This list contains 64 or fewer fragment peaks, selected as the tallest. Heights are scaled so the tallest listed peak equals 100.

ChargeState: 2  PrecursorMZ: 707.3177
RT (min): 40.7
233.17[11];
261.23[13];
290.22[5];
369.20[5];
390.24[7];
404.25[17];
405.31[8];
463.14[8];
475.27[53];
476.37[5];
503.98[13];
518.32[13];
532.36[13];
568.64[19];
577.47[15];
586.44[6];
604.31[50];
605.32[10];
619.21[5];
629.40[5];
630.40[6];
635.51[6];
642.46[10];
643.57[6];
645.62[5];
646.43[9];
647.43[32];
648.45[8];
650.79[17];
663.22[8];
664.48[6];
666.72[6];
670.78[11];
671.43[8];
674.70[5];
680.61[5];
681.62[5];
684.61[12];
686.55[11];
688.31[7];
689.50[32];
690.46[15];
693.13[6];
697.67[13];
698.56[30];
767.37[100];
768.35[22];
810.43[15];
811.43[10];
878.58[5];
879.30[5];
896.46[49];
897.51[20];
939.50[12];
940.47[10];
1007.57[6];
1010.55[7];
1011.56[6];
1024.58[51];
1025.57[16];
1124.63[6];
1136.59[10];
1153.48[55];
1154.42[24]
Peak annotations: 290.22: y2 +DR; 404.25: y3 +N; 475.27: y4 +A; 604.31: y5 +E; 767.37: y6 +Y; 896.46: y7 +E; 1024.58: y8 +Q; 1153.48: y9 +E; 577.47: y9^2; 650.79: y10^2 +F; 261.23: b2 +IF; 390.24: b3 +E; 518.32: b4 +Q; 647.43: b5 +E; 810.43: b6 +Y; 939.50: b7 +E; 1010.55: b8 +A; 1124.63: b9 +N; 586.44: y5-18; 503.98: y8-18^2; 1136.59: y9-17; 629.40: b5-18; 630.40: b5-17; 233.17: a2; 698.56: precursor-18^2; 476.37: y4 iso1; 605.32: y5 iso1; 648.45: b5 iso1; 768.35: y6 iso1; 811.43: b6 iso1; 897.51: y7 iso1; 1025.57: y8 iso1; 1154.42: y9 iso1
Suggested sequence: IFEQEYEANDR (confidence 0.99)
Formula: C61H88N16O23 | Calculated mass: 1412.6208 Da | Precursor mass error: +0.0 ppm | Explained intensity: 72% | Precursor neutral mass: 1412.621 Da | Order not shown by the fragments: D10-R11

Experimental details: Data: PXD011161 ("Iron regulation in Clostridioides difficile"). In terms of species, the sample is from Clostridioides difficile 050-P50-2011. Sample conditions: material: cells (cytoplasmic proteome); genotype: wild type; treatment: high iron; dose: 15 µM iron; time: exponential growth phase; medium: Clostridium difficile minimal medium (CDMM). Proteolytic enzyme: trypsin. Fragmentation by CID; spectra measured on LTQ Orbitrap Elite. MS2 resolution: low (0.5 m/z tolerance).